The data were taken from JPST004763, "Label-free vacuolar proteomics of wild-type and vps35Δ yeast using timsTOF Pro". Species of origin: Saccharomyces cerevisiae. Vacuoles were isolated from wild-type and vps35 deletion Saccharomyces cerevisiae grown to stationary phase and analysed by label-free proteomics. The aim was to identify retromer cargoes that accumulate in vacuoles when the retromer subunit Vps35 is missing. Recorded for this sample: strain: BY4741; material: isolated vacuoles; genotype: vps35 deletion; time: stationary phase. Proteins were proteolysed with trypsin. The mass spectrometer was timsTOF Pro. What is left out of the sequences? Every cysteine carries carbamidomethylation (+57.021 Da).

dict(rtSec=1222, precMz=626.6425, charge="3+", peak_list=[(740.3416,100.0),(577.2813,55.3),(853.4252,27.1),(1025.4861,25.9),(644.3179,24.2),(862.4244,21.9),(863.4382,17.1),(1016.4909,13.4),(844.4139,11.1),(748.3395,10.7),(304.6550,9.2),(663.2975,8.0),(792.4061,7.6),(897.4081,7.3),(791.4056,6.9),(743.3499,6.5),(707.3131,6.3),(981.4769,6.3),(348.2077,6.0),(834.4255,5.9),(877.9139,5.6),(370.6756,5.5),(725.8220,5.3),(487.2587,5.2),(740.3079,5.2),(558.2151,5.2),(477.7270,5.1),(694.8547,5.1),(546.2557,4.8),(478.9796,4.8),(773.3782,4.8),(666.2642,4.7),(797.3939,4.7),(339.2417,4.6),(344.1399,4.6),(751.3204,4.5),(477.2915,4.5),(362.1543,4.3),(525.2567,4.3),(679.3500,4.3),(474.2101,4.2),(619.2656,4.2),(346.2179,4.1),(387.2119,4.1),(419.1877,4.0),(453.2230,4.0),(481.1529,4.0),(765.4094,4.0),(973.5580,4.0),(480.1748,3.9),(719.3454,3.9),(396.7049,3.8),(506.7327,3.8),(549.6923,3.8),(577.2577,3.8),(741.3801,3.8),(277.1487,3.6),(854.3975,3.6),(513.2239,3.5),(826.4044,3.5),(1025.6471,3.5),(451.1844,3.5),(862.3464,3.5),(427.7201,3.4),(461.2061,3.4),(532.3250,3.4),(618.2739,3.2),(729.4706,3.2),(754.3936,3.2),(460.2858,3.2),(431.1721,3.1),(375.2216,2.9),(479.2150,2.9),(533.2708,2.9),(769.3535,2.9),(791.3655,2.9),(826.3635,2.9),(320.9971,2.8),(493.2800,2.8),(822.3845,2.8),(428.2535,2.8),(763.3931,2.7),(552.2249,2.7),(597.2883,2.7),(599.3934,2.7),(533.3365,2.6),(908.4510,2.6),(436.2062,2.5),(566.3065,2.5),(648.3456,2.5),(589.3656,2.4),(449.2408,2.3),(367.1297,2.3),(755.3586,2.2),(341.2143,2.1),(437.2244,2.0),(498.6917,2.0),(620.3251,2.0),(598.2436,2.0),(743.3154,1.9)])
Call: AKLDTDFAYLYSDLDK (high)
Modifications: none; Bonds covered: 7 of 15; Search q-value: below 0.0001; Protein's organism: Saccharomyces cerevisiae; Order not fixed by the main ion series: A1-D4, T5-D6, F7-A8, S12-D13, L14-K16
Annotation: {"y3": 375.2216, "y5": 577.2813, "y6": 740.3416, "y6^2+": 370.6756, "y7": 853.4252, "y8": 1016.4909, "b4": 428.2535, "b6": 644.3179, "b8": 862.4244, "b9": 1025.4861, "y6-NH3^2+": 362.1543, "b7-H2O": 773.3782, "b8-H2O": 844.4139, "b13-H2O^2+": 743.3499, "a8": 834.4255, "int(SDLD)": 431.1721}